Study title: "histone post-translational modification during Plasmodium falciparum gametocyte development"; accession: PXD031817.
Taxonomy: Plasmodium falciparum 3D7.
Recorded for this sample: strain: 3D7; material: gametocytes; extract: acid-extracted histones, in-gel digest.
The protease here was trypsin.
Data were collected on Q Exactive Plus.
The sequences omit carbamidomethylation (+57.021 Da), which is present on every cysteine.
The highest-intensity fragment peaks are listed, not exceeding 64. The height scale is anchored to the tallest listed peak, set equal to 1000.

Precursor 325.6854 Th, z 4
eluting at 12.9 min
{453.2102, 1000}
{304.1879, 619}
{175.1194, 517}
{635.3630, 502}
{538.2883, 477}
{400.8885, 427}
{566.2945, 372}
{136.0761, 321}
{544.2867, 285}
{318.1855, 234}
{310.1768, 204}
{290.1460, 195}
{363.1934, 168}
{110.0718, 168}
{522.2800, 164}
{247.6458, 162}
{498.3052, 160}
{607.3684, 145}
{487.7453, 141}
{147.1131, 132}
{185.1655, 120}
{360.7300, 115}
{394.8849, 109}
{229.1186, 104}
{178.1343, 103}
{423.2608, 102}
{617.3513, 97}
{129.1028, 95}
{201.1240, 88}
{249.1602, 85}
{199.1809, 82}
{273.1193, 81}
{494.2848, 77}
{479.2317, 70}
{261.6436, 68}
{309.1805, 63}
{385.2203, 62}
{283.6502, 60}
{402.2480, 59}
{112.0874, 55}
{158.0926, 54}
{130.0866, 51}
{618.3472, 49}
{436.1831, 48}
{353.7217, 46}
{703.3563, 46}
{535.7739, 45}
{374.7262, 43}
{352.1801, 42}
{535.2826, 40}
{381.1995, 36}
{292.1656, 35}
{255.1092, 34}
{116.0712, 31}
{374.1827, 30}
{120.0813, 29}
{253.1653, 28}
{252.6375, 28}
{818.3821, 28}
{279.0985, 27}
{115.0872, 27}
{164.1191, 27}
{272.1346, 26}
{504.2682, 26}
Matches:
  VLIRDHLYDR | secure, 99%
Chemical formula: C58H94N18O16; Theoretical neutral mass: 1298.7095 Da; Cleavages seen: 9 of 9; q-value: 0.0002; Species: Plasmodium falciparum; Neutral mass: 1298.712 Da
Fragment ions: 110.0718 immonium H | 112.0874 immonium R-NH3 | 136.0761 immonium Y | 158.0926 y1-NH3 | 175.1194 y1 | 185.1655 a2 | 272.1346 y2-H2O | 273.1193 y2-NH3 | 279.0985 int(YD) | 283.6502 y4++ | 290.1460 y2 | 352.1801 y5++ | 363.1934 y8+++ | 385.2203 int(IRD) | 400.8885 y9+++ | 436.1831 y3-NH3 | 453.2102 y3 | 479.2317 y7-NH3++ | 487.7453 y7++ | 498.3052 int(LIRD) | 522.2800 int(IRDH) | 535.2826 y8-H2O++ | 535.7739 y8-NH3++ | 544.2867 y8++ | 566.2945 y4 | 703.3563 y5 | 818.3821 y6